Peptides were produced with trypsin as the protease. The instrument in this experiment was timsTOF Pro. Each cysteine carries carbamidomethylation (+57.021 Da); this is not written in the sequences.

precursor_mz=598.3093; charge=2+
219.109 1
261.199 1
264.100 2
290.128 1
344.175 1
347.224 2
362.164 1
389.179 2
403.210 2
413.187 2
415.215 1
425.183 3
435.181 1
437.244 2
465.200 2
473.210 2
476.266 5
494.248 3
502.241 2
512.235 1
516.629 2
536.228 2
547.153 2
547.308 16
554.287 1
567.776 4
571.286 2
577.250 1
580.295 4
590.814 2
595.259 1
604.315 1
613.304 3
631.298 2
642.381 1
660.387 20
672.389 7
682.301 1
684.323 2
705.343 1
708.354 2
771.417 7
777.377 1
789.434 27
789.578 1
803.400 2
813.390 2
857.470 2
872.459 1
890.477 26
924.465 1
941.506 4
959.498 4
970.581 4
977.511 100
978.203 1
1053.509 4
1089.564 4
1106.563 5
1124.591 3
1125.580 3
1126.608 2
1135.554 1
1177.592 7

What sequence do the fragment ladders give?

The 2+ precursor ion, m/z 598.3093, has neutral mass 1194.604 Da.

Series: y; read from: C-terminus; start: water plus a proton (19.018):
y? 347.224: +328.206 = residues not identified by this step
y? 476.266: +129.042 = E
y? 547.308: +71.042 = A
y? 660.387: +113.079 = L/I
y? 789.434: +129.047 = E
y? 890.477: +101.043 = T
y? 977.511: +87.034 = S
y? 1124.591: +147.080 = F
Subtract the last y ion from the whole peptide (MH+): 71.02 = A

b series, N-terminal residue first, counted from a proton (1.007):
b2 219.109: +218.102 = a mass that would fit A + F
b? 536.228: +317.119 = a mass that would fit M + W

Sequence with mass gaps: AFSTELAE{328.206}. Leu and Ile weigh the same, so both are written L.

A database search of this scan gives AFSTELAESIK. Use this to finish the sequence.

SIK weighs 328.211, for the gap of 328.206.
Total: 1194.613 Da calculated, 1194.604 Da from the precursor.

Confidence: secure, 99%
Explained peaks: 219.109 is b2 | 347.224 is y3 | 389.179 is b4-H2O | 415.215 is TELA internal | 476.266 is y4 | 536.228 is b5 | 547.308 is y5 | 554.287 is y10-NH3^2 | 631.298 is b6-H2O | 642.381 is y6-H2O | 660.387 is y6 | 771.417 is y7-H2O | 789.434 is y7 | 872.459 is y8-H2O | 890.477 is y8 | 959.498 is y9-H2O | 977.511 is y9 | 1106.563 is y10-H2O | 1124.591 is y10